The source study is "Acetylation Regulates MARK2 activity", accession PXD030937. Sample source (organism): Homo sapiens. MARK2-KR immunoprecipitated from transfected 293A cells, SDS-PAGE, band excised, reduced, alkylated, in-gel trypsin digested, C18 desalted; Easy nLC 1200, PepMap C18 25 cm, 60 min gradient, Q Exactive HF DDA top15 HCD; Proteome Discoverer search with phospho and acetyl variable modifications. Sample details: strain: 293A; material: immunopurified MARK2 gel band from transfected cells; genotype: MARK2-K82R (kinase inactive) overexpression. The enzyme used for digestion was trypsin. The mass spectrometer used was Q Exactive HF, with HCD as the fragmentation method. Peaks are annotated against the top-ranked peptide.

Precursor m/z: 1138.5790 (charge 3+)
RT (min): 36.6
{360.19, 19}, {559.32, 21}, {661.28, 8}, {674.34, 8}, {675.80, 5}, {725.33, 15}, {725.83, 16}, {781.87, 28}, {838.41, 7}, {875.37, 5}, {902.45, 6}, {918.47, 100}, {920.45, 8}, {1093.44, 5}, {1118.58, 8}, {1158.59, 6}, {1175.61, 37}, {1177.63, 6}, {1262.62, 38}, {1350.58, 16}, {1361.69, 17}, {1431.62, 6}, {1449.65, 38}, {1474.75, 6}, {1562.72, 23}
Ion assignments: 559.32 y5 | 674.34 y6 +D | 918.47 y8 +PF | 1118.58 y10 +SL | 1175.61 y11 +G | 1262.62 y12 +S | 1361.69 y13 +V | 661.28 b6 | 875.37 b8 +DV | 1093.44 b9 +W(+31.99) | 1350.58 b12 +SLG | 1449.65 b13 +V | 1562.72 b14 +I | 1158.59 y11-NH3 | 1431.62 b13-H2O
Ranking:
1) YDGPEVDVW(+31.99)SLGVILYTLVSGSLPFDGQNLK (40%)
2) something unlisted (60%)
Neutral mass: 3412.715 Da